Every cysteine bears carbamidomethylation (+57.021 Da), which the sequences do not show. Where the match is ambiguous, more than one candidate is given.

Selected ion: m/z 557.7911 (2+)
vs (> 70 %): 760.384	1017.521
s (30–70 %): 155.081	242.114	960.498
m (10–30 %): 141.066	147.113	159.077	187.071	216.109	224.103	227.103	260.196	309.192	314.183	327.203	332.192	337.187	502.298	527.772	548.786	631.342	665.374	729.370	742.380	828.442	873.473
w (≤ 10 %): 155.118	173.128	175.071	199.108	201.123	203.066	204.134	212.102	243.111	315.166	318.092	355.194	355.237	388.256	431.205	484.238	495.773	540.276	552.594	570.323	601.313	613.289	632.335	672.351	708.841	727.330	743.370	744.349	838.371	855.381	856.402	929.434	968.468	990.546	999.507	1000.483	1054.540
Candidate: PGSIEENQLK
Probability: 99%
Other contenders: -
PTMs: none; Theoretical neutral mass: 1113.5666 Da; Cleavages seen: 9 of 9
Explained peaks:
m/z 1017.521: y9
m/z 760.384: y6
m/z 960.498: y8
m/z 155.081: b2
m/z 242.114: b3
m/z 631.342: y5
m/z 873.473: y7
m/z 327.203: a4
m/z 147.113: y1
m/z 548.786: precursor-H2O^2
m/z 502.298: y4
m/z 224.103: b3-H2O
m/z 260.196: y2
m/z 337.187: b4-H2O
m/z 742.380: y6-H2O
m/z 484.238: b5
m/z 855.381: b8
m/z 355.194: b4
m/z 173.128: internal SI-CO
m/z 201.123: internal SI
m/z 613.289: b6
m/z 999.507: y9-H2O
m/z 243.111: internal NQ
m/z 1000.483: y9-NH3
m/z 838.371: b8-NH3
m/z 727.330: b7
m/z 388.256: y3
m/z 968.468: b9

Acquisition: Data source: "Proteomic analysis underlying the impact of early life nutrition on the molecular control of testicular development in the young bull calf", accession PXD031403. Origin (species): Bos taurus. Recorded for this sample: material: testes parenchyma. For digestion, trypsin was used. Fragmentation was carried out by HCD, with Q Exactive as the instrument.